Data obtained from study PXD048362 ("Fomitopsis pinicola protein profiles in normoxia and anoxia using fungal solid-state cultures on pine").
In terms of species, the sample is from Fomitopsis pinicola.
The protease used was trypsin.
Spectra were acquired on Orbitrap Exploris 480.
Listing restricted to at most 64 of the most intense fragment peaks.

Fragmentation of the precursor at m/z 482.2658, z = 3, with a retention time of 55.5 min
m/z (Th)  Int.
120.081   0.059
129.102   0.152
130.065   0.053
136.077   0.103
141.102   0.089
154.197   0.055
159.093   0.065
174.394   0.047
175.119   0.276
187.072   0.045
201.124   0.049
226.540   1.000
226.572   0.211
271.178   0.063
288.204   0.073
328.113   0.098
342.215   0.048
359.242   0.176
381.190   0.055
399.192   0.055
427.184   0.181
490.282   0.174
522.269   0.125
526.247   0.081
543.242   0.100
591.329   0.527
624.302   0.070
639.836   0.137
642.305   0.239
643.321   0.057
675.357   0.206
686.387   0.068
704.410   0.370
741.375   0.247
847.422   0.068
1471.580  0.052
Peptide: KSPDDVVITMAIR
Confidence in the match: 0.99
Competing matches: n/a
Modified residues: none; Chemical formula: C62H109N17O20S; Calculated mass: 1443.7755 Da; Error: +0.0 ppm; Protein: 3-ketoacyl-CoA thiolase (FOMPIDRAFT_1059682, S8FTH8); Protein positions: 26-38; Precursor neutral mass: 1443.776 Da; Stretches of unproven order: K1-D5
Fragment ions:
* 175.119 = y(1)
* 271.178 = y(2)-NH3
* 288.204 = y(2)
* 328.113 = int PDD
* 342.215 = y(3)-NH3
* 359.242 = y(3)
* 427.184 = int PDDV
* 490.282 = y(4)
* 543.242 = b(5)
* 591.329 = y(5)
* 624.302 = b(6)-H2O
* 642.305 = b(6)
* 704.410 = y(6)
* 741.375 = b(7)